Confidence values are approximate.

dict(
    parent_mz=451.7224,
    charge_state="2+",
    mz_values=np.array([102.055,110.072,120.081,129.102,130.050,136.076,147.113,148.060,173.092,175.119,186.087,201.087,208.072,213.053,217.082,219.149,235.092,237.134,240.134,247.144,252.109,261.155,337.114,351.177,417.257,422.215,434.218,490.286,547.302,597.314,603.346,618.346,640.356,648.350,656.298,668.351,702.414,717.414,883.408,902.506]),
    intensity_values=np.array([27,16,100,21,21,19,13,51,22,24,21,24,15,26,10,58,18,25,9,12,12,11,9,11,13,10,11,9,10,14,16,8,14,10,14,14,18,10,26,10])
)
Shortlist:
1. FVVHNASE 95%
Chemical formula: C40H59N11O13
Theoretical neutral mass: 901.4294 Da
Precursor mass error: +1.0 ppm
Intensity explained: 57%
Bonds covered: 4 of 7
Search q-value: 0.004
Precursor neutral mass: 901.430 Da
Peptide ends: one end was not made by the enzyme
Fragment annotation:
102.055  imm E
110.072  imm H
120.081  imm F
130.050  y1-H2O
148.060  y1
186.087  int. NA
217.082  y2-H2O
219.149  a2
235.092  y2
237.134  int. VH
247.144  b2
252.109  int. HN
351.177  int. VHN
422.215  int. VHNA
597.314  b5
640.356  a6
656.298  y6
668.351  b6

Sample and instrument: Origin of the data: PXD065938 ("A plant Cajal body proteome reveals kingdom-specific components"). Species: Nicotiana benthamiana. Sample conditions: material: leaf; extract: streptavidin-enriched biotinylated proteins; treatment: biotin labelling; method: Q Exactive HF, top7; pooled peak list. Peptides were generated by digestion with trypsin. Note that fragments of known charge are reported as if singly charged.